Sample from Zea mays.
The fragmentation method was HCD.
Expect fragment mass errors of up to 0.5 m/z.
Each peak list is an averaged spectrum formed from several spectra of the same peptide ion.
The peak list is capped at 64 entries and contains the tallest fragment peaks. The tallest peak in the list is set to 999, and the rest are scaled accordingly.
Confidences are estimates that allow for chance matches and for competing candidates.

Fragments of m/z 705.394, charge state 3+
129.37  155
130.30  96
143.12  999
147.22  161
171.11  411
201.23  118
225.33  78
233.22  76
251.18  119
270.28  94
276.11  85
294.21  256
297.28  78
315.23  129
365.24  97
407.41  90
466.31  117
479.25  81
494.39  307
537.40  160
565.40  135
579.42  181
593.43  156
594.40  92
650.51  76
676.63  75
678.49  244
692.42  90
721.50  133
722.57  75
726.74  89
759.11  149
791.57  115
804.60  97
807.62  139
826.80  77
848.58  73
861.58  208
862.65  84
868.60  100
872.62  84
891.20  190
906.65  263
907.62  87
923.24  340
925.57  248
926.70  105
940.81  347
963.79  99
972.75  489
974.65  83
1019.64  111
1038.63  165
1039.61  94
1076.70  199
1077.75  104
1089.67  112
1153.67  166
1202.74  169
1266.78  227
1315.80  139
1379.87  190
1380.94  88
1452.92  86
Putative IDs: {"AVVTNLHLLDLGM[Oxidation]QVSLFK": 0.99}
Mods: oxidation on M13
Calculated monoisotopic mass: 2113.1605 Da
Share of listed intensity explained: 55%
Cleavages seen: 16 of 18
Order not fixed by the main ion series: A1-V2, N5-L6
Fragment ions:
143.12 a2
147.22 y1
171.11 b2
270.28 b3
294.21 y2
297.28 y5^2
407.41 y3
494.39 y4
593.43 y5
721.50 y6
722.57 y6 isotope
759.11 y13^2
848.58 b8
868.60 y7
872.62 y15^2
923.24 y16^2
925.57 y8
926.70 y8 isotope
963.79 y17-H2O^2
972.75 y17^2
1038.63 y9
1039.61 y9 isotope
1076.70 b10
1077.75 b10 isotope
1153.67 y10
1266.78 y11
1379.87 y12
1380.94 y12 isotope